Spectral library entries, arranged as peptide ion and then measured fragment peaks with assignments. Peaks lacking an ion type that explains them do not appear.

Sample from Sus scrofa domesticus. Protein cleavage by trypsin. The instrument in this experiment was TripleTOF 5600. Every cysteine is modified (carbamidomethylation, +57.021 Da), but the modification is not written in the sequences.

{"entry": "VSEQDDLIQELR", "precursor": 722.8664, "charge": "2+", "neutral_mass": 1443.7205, "ms2": [[1345.673, 32, "y11"], [1258.626, 38, "y10"], [1241.595, 13, "y10-NH3"], [1129.607, 53, "y9"], [1010.473, 19, "b9-H2O"], [1001.521, 100, "y8"], [886.487, 57, "y7"], [771.464, 51, "y6"], [770.331, 32, "b7-NH3"], [658.388, 25, "y5"], [545.298, 43, "y4"], [417.246, 37, "y3"], [288.207, 32, "y2"], [169.095, 13, "b2-H2O"]]}
Reliability: 0.99

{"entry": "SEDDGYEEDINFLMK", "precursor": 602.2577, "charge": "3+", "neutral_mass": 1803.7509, "ms2": [[1414.536, 2, "b12"], [1396.519, 2, "b12-H2O"], [1267.448, 12, "b11"], [1249.448, 5, "b11-H2O"], [1153.424, 3, "b10"], [1138.541, 12, "y9"], [1121.516, 3, "y9-NH3"], [1120.541, 11, "y9-H2O"], [1040.331, 27, "b9"], [1022.315, 5, "b9-H2O"], [1009.503, 70, "y8"], [991.486, 9, "y8-H2O"], [925.320, 4, "b8"], [880.459, 73, "y7"], [863.435, 8, "y7-NH3"], [796.260, 28, "b7"], [778.259, 14, "b7-H2O"], [768.270, 5, "a7"], [765.435, 31, "y6"], [667.228, 21, "b6"], [652.352, 100, "y5"], [649.210, 18, "b6-H2O"], [639.225, 18, "a6"], [635.327, 8, "y5-NH3"], [538.302, 25, "y4"], [504.161, 30, "b5"], [490.229, 10, "int DINF"], [486.141, 19, "b5-H2O"], [465.161, 6, "int DGYE"], [447.133, 11, "b4"], [429.126, 8, "b4-H2O"], [391.239, 23, "y3"], [375.205, 30, "int INF"], [350.136, 5, "int GYE"], [343.162, 11, "int DIN"], [332.109, 9, "b3"], [293.114, 7, "int YE"], [288.082, 9, "int DDG"], [278.154, 26, "y2"], [262.120, 10, "int NF"], [234.123, 8, "int NF-CO"], [229.120, 6, "int DI"], [217.080, 10, "b2"], [201.123, 8, "int DI-CO"], [189.085, 10, "a2"], [147.111, 11, "y1"], [136.074, 21, "immonium Y"], [120.081, 10, "immonium F"], [102.056, 14, "immonium E"]]}
Reliability: 0.99

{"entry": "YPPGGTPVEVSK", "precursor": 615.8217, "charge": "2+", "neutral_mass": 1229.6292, "ms2": [[1067.565, 2, "y11"], [970.522, 100, "y10"], [952.514, 3, "y10-H2O"], [873.469, 11, "y9"], [759.420, 2, "y7"], [658.375, 10, "y6"], [607.306, 2, "parent-NH3(2+)"], [534.295, 36, "y11(2+)"], [485.764, 8, "y10(2+)"], [462.255, 2, "y4"], [358.174, 2, "b3"], [261.123, 15, "b2"], [234.141, 6, "y2"], [233.128, 14, "a2"], [216.134, 2, "y2-H2O"], [147.113, 4, "y1"], [136.077, 7, "immonium Y"], [129.103, 3, "y1-H2O"]]}
Reliability: 0.99

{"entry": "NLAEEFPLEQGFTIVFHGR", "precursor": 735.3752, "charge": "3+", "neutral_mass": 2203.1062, "ms2": [[1905.963, 40, "y16"], [1647.857, 40, "y14"], [1290.651, 100, "y11"], [1228.603, 10, "b11"], [1161.612, 70, "y10"], [1144.587, 40, "y10-NH3"], [988.986, 39, "y17(2+)"], [976.534, 30, "y8"], [888.957, 30, "y15(2+)"], [829.458, 51, "y7"], [750.911, 70, "y13(2+)"], [728.411, 90, "y6"], [711.381, 30, "y6-NH3"], [615.338, 89, "y5"], [499.233, 20, "y4-NH3"], [428.208, 27, "b4"], [369.197, 59, "y3"], [282.143, 21, "b3-NH3"], [228.137, 99, "b2"], [201.087, 40, "int AE"], [200.142, 61, "a2"]]}
Reliability: 0.99